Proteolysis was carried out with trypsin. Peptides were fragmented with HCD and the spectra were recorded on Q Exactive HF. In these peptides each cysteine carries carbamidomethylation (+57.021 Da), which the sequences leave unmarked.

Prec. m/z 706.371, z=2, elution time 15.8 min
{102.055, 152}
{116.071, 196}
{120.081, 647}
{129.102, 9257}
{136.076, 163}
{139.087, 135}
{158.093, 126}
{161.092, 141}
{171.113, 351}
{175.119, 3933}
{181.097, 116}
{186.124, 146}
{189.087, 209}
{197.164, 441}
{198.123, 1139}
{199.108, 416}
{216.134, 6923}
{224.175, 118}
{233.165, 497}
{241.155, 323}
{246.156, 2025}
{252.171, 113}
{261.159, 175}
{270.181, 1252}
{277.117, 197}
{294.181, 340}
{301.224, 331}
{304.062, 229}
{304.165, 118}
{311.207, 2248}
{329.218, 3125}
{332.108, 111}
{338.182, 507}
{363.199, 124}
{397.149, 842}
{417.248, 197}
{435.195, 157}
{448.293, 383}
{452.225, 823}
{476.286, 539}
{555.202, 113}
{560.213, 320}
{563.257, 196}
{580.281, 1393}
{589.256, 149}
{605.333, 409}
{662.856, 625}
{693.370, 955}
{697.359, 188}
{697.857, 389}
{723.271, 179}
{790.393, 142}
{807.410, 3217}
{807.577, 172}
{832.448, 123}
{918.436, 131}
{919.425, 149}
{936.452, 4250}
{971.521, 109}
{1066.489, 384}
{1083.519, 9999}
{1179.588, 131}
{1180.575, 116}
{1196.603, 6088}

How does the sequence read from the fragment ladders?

Converting the precursor at m/z 706.371 (2+) to neutral mass gives 1410.727 Da.

y ions, from the C-terminus, starting at water plus a proton (19.018):
y1 175.119: +156.101 = R
y2 338.182: +163.063 = Y
y3 452.225: +114.043 = N
y4 580.281: +128.056 = Q
y5 693.370: +113.089 = L/I
y6 807.410: +114.040 = N
y7 936.452: +129.042 = E
y8 1083.519: +147.067 = F
y9 1196.603: +113.084 = L/I
From the end of the y ladder to the whole peptide (MH+): 215.13 = a gap consistent with K + S

b series, read from the N-terminus, beginning at a proton (1.007):
b2 216.134: +215.127 = a gap consistent with K + S
b3 329.218: +113.084 = L/I
b4 476.286: +147.068 = F
b5 605.333: +129.047 = E
b7 832.448: +227.115 = a gap consistent with L/I + N, or Q + V

These singly charged ions give only part of the sequence: [215.127 Da]LFENLQNYR. L is written for L/I.

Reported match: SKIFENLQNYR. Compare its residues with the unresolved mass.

- SK: calculated 215.127, observed 215.127
Peptide mass: 1410.726 Da (calculated).

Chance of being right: 0.99
Ion assignments: y8 (1083.519); b2 (216.134); y9 (1196.603); y7 (936.452); y1 (175.119); y6 (807.410); b3 (329.218); b3-18 (311.207); y4 (580.281); b2-18 (198.123); y5 (693.370); y3 (452.225); imm F (120.081); y10^2 (662.856); b4 (476.286); y2 (338.182); internal-IF-28 (233.165); b2-17 (199.108); b5 (605.333); precursor-17^2 (697.857); y8-17 (1066.489); a4 (448.293); a3 (301.224); internal-FE (277.117); y4-17 (563.257); precursor-18^2 (697.359); internal-IF (261.159); imm Y (136.076); y3-17 (435.195); imm E (102.055); y7-17 (919.425); y9-17 (1179.588); y7-18 (918.436); y1-17 (158.093); b7 (832.448)